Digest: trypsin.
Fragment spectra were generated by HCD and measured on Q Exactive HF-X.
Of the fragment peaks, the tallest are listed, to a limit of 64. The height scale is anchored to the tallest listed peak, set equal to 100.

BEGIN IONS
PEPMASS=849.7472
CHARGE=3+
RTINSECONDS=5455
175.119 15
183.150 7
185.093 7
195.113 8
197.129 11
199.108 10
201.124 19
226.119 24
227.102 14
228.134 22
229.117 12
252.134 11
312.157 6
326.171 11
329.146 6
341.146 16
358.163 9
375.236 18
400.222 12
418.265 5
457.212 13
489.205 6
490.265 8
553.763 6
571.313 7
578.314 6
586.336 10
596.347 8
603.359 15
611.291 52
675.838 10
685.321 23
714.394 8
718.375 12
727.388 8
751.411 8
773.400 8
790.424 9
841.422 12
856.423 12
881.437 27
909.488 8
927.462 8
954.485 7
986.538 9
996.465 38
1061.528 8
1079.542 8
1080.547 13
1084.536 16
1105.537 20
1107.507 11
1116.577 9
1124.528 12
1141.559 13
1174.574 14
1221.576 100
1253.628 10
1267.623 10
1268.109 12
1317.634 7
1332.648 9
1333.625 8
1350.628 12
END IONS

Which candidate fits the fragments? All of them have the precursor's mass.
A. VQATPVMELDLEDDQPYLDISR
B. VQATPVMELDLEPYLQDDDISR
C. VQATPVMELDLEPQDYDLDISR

Answer: C (VQATPVMELDLEPQDYDLDISR).

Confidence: 99%
Identified fragments: y1 +R = 175.119, y3 +IS = 375.236, y4 +D = 490.265, y6 +DL = 718.375, y7 +Y = 881.437, y8 +D = 996.465, y9 +Q = 1124.528, y10 +P = 1221.576, y10^2 = 611.291, y11 +E = 1350.628, b2 +VQ = 228.134, b4 +AT = 400.222, b6 +PV = 596.347, b7 +M = 727.388, b8 +E = 856.423, b10 +LD = 1084.536, y9-NH3 = 1107.507, y9-H2O^2 = 553.763, internal PV = 197.129, internal TP = 199.108, internal IS = 201.124, internal PQ = 226.119, internal EP = 227.102, internal LD = 229.117, internal PQD = 341.146, internal ELD = 358.163, internal PVME = 457.212, internal MELD = 489.205, internal PVMELD = 685.321